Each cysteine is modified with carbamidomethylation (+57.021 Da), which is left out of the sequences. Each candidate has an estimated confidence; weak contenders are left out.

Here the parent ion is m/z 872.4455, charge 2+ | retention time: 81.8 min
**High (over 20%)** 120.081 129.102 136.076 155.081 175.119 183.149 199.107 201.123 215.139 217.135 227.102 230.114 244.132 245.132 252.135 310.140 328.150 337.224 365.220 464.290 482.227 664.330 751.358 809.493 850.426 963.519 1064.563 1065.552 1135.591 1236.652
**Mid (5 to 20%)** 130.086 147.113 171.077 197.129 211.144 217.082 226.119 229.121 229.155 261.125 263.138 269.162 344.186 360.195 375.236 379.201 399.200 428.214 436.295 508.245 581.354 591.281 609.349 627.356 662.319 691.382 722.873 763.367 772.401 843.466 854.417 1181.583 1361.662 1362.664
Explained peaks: y1 +R (175.119), y3 +LS (375.236), y6 +SSD (664.330), y7 +S (751.358), y8 +V (850.426), y9 +L (963.519), y10 +T (1064.563), y11 +A (1135.591), y12 +T (1236.652), b4 (379.201), b5 +E (508.245), y14-H2O++ (722.873), b6-H2O (591.281), b7-H2O (662.319), b8-H2O (763.367), int. PET-H2O (310.140), int. PET (328.150)
First choice: (pyro)-QGLPETATLVSSSDLSR
Posterior probability: 99%
Alternative assignments: nothing close
Theoretical neutral mass: 1742.8687 Da | Error: +4.5 ppm | Matched intensity: 31% | Bonds covered: 10 of 16 | Source protein: Phospholipid-transporting ATPase (DRS2, A0ABP0DQD1) | Location: 436-452 | Neutral mass: 1742.876 Da | Order taken from the database: Q1-P4, S12-D14, L15-S16

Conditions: The biological material was derived from Sporothrix sp. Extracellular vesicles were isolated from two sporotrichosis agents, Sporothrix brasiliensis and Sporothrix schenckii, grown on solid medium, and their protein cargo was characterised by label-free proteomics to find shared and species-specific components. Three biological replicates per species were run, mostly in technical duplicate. The proteins were cleaved with trypsin. Recorded with HCD fragmentation (instrument: Orbitrap Exploris 480).